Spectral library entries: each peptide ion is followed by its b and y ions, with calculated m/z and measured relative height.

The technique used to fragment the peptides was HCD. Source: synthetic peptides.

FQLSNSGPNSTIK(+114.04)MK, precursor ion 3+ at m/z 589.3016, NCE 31
147.11 27 y1
276.13 100 b2
278.15 27 y2
367.72 3 y5(2+)
389.22 17 b3
476.25 5 b4
516.78 40 y8(2+)
520.29 69 y3
545.29 14 y9(2+)
588.81 24 y10(2+)
590.29 8 b5
633.38 51 y4
645.83 8 y11(2+)
677.33 5 b6
689.34 17 y12(2+)
734.42 47 y5
745.89 18 y13(2+)
821.45 53 y6
935.50 29 y7
1032.55 28 y8
1089.57 20 y9
1176.60 12 y10

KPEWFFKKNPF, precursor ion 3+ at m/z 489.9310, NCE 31
166.09 4 y1
226.15 9 b2
263.14 90 y2
355.20 7 b3
377.18 13 y3
505.28 16 y4
541.28 11 b4
557.30 22 y8(2+)
603.33 17 b9(2+)
621.82 12 y9(2+)
633.37 21 y5
670.35 100 y10(2+)
688.35 15 b5
780.44 18 y6
835.41 10 b6
927.51 14 y7
963.51 14 b7

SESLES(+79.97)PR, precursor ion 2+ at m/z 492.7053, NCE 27
175.12 4 y1
217.08 73 b2
272.17 37 y2
304.11 17 b3
341.15 2 y5(2+)
384.67 3 y6(2+)
417.20 2 b4
439.17 12 y3
568.21 20 y4
681.30 19 y5
768.33 100 y6

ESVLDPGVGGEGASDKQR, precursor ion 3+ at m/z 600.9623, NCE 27
217.08 2 b2
316.15 3 b3
431.27 2 y3
502.74 5 y10(2+)
544.26 1 b5
552.28 2 y11(2+)
580.79 5 y12(2+)
629.31 100 y13(2+)
686.83 26 y14(2+)
743.37 15 y15(2+)
761.39 2 y7
792.90 4 y16(2+)
836.42 1 y17(2+)
1004.48 3 y10

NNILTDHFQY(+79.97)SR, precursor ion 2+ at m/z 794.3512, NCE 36
175.12 14 y1
229.09 100 b2
262.15 5 y2
342.18 44 b3
459.19 13 y6(2+)
505.18 10 y3
516.70 4 y7(2+)
567.22 10 y8(2+)
623.77 10 y9(2+)
633.24 12 y4
680.31 6 y10(2+)
737.33 2 y11(2+)
780.31 28 y5
917.37 55 y6
1032.39 17 y7
1133.44 34 y8
1246.53 26 y9
1359.61 2 y10

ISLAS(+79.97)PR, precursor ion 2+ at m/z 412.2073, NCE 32
175.12 30 y1
201.12 100 b2
272.17 79 y2
312.15 2 y5(2+)
439.17 6 y3
510.21 10 y4
623.29 11 y5
710.32 33 y6

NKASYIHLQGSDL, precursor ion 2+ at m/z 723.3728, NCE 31
132.10 5 y1
243.15 55 b2
247.13 15 y2
314.18 55 b3
401.21 8 b4
407.71 14 b7(2+)
464.26 9 b8(2+)
519.24 26 y5
528.29 23 b9(2+)
556.80 10 b10(2+)
564.28 11 b5
600.31 9 b11(2+)
632.33 23 y6
657.83 35 b12(2+)
666.35 15 y12(2+)
677.36 17 b6
769.38 60 y7
814.42 29 b7
882.47 20 y8
927.50 20 b8
1045.53 18 y9
1055.56 8 b9
1132.56 48 y10
1203.60 100 y11

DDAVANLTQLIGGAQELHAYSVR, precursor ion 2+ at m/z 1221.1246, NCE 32
175.12 13 y1
231.06 6 b2
274.19 6 y2
302.10 37 b3
361.22 17 y3
401.17 20 b4
472.20 12 b5
524.28 18 y4
586.25 12 b6
595.32 25 y5
699.33 22 b7
732.38 27 y6
757.41 2 y14(2+)
800.38 10 b8
845.46 12 y7
974.51 9 y8
985.53 3 y18(2+)
1021.04 3 y19(2+)
1041.52 15 b10
1102.56 11 y9
1154.61 5 b11
1173.60 8 y10
1230.62 22 y11
1287.64 100 y12
1400.73 41 y13
1513.81 25 y14
1641.87 9 y15
1742.92 10 y16

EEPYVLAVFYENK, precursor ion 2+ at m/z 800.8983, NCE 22
259.09 9 b2
261.16 2 y2
390.20 3 y3
519.21 2 b4
553.26 6 y4
618.28 7 b5
671.86 100 y11(2+)
700.33 14 y5
731.36 5 b6
799.40 11 y6
802.40 3 b7
870.44 22 y7
901.47 4 b8
983.52 28 y8
1048.54 2 b9
1082.59 9 y9
1245.65 3 y10
1342.70 14 y11

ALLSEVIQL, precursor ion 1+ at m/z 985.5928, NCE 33
132.10 3 y1
185.13 72 b2
260.16 34 y2
298.21 80 b3
373.24 9 y3
385.24 29 b4
514.29 84 b5
613.36 100 b6
726.44 9 b7

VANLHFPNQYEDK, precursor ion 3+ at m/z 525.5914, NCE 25
147.11 2 y1
171.11 16 b2
262.14 6 y2
285.16 1 b3
341.69 2 b6(2+)
391.18 2 y3
447.20 6 y7(2+)
447.24 1 b8(2+)
511.26 2 b9(2+)
520.74 3 y8(2+)
535.30 3 b5
554.25 7 y4
589.27 17 y9(2+)
645.81 7 y10(2+)
682.30 3 y5
682.37 4 b6
702.83 74 y11(2+)
738.35 100 y12(2+)
796.35 2 y6
893.40 17 y7
1040.47 8 y8
1177.53 2 y9